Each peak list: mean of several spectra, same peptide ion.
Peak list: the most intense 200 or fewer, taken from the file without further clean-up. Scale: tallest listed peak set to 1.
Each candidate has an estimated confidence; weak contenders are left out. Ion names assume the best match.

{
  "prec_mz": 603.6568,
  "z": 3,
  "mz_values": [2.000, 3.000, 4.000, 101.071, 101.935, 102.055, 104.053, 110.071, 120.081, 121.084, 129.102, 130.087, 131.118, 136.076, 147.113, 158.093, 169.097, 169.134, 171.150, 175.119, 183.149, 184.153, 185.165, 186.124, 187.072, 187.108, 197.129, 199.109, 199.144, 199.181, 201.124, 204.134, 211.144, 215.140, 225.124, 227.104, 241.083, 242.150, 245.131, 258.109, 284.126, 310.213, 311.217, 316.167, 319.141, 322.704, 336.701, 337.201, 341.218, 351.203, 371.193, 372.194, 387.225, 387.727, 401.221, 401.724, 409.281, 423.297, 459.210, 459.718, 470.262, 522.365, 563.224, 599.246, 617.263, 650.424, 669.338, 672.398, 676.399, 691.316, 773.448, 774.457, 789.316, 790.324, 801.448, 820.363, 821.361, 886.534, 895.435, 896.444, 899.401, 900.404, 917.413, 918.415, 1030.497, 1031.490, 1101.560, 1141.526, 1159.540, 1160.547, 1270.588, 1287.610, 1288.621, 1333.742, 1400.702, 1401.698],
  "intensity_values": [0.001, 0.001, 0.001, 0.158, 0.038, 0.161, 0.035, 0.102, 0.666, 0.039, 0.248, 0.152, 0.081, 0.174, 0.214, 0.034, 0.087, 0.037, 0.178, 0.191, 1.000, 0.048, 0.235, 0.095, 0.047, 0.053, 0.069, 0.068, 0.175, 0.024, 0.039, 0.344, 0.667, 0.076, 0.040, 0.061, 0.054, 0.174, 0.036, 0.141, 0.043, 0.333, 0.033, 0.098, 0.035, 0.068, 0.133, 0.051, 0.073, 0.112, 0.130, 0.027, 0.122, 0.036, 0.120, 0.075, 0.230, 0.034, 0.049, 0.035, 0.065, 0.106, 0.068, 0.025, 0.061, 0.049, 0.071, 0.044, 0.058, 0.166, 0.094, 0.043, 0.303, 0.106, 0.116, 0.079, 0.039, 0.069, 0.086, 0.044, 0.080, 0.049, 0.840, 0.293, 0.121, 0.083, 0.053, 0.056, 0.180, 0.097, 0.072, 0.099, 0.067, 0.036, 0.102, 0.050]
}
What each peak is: y(1) +K at 147.113, y(2) +G at 204.134, y(3) +F at 351.203, y(6) +GNF at 669.338, y(8) +PE at 895.435, y(10) +E[+21.9819]I at 1159.540, y(11) +Q at 1287.610, b(2) +PL at 211.144, b(3) +V at 310.213, b(4) +V at 409.281, b(5) +L at 522.365, b(6) +Q at 650.424, b(7) +E[+21.9819] at 801.448, y(1)-H2O at 129.102, y(1)-NH3 at 130.087, y(2)-H2O at 186.124, y(2)-NH3 at 187.108, y(10)-H2O at 1141.526, a(2) at 183.149, a(7) at 773.448, internal-VV-CO at 171.150, internal-EG at 187.072, internal-PE-CO at 199.109, internal-VV at 199.144, internal-PE at 227.104, internal-LQ at 242.150, internal-PEG at 284.126, internal-GNF at 319.141, internal-VLQ at 341.218, imm(Q) at 101.071, imm(E) at 102.055, imm(F) at 120.081, imm(F) 13C at 121.084, a(2) 13C at 184.153, b(3) 13C at 311.217, a(7) 13C at 774.457, y(8) 13C at 896.444, y(10) 13C at 1160.547, y(11) 13C at 1288.621
Match: PLVVLQEIPEGNFFGK with a sodium ion in place of a proton (+21.982 Da) (unlocalised)
Confidence: 0.99

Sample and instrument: Organism: Escherichia coli. Tandem mass spectra were obtained by HCD.